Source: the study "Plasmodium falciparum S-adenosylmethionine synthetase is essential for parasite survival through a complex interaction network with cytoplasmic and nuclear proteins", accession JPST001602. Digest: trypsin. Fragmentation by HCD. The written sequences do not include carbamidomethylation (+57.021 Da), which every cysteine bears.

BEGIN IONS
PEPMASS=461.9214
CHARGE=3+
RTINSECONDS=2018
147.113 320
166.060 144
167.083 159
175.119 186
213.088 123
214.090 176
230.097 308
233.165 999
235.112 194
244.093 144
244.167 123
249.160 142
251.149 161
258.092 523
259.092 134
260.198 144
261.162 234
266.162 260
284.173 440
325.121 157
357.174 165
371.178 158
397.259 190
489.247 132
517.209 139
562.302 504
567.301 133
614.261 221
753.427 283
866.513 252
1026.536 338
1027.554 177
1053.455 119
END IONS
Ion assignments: a2+ at 233.165, PC internal at 258.092, y9++ at 562.302, y2+ at 284.173, y8+ at 1026.536, y1+ at 147.113, PC-CO internal at 230.097, y6+ at 753.427, y2-H2O+ at 266.162, y7+ at 866.513, b2+ at 261.162, PCINE internal at 614.261, y3+ at 397.259, PCI internal at 371.178, NE internal at 244.093, CINE internal at 517.209
Potential peptides:
1. IFPCINEIIHK	0.99
Chemical formula: C64H102N16O16S
Monoisotopic mass: 1382.7380 Da
Intensity explained: 67%
Bonds covered: 7 of 10
Measured neutral mass: 1382.742 Da
Residues the ladder does not order: I1-F2, N6-I8